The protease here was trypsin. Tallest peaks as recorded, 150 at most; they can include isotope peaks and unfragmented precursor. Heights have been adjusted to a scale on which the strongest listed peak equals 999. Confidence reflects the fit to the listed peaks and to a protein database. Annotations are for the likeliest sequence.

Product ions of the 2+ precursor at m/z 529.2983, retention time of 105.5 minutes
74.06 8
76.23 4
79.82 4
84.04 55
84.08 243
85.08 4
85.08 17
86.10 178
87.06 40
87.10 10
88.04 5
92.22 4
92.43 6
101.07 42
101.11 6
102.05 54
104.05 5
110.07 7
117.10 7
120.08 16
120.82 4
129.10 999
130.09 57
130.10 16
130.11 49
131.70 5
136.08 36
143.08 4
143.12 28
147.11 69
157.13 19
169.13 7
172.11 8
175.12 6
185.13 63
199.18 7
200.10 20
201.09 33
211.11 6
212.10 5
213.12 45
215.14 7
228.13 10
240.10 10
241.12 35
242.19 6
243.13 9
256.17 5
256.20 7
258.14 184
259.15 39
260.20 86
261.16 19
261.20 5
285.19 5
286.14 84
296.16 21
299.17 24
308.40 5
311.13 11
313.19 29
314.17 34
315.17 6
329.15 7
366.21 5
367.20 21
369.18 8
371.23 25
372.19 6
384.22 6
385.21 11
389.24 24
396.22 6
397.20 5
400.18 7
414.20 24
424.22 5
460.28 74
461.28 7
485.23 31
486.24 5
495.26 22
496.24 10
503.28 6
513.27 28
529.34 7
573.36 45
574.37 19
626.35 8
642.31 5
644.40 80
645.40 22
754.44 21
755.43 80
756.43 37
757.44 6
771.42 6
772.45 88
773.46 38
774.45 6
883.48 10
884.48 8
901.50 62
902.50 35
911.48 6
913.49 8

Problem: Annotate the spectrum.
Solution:
129.10	a1
84.08	immonium K-17
258.14	a2
86.10	immonium L/I
772.45	y7
260.20	y2
286.14	b2
755.43	y7-17
644.40	y6
460.28	y4
147.11	y1
185.13	int AL
901.50	y8
130.09	y1-17
84.04	immonium E-18
102.05	immonium E
130.11	a1+i
573.36	y5
101.07	immonium Q
259.15	a2+i
773.46	y7+i
756.43	y7-17+i
902.50	y8+i
314.17	int LAE
201.09	int AE
485.23	b4
313.19	int QAL
371.23	y3-18
389.24	y3
414.20	b3
645.40	y6+i
754.44	y7-18
296.16	int LAE-18
200.10	int QA
157.13	int AL-28
574.37	y5+i
85.08	immonium K-17+i
385.21	int ALAE
311.13	int EQA-18
883.48	y8-18
87.10	immonium L/I+i
243.13	int EL
884.48	y8-18+i
172.11	int QA-28
461.28	y4+i
329.15	int EQA
215.14	int EL-28
242.19	y2-18
101.11	immonium K
911.48	b8
757.44	y7-17+2i
315.17	int LAE+i
384.22	int QALA
261.20	y2+i
486.24	b4+i
256.17	int ALA

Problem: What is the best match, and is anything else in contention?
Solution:
  [+57.0215]-VEQALAELK | 0.85
  other | 0.15

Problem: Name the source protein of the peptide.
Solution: Cag pathogenicity island protein CagA (CagA, A0A097ZNM1, Helicobacter pylori), residues 808 to 816.

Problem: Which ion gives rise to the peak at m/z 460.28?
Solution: m/z 460.28, ion y4, the last 4 residues (AELK), charge 1+.

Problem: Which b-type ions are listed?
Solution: b2, b3, b4 and b8.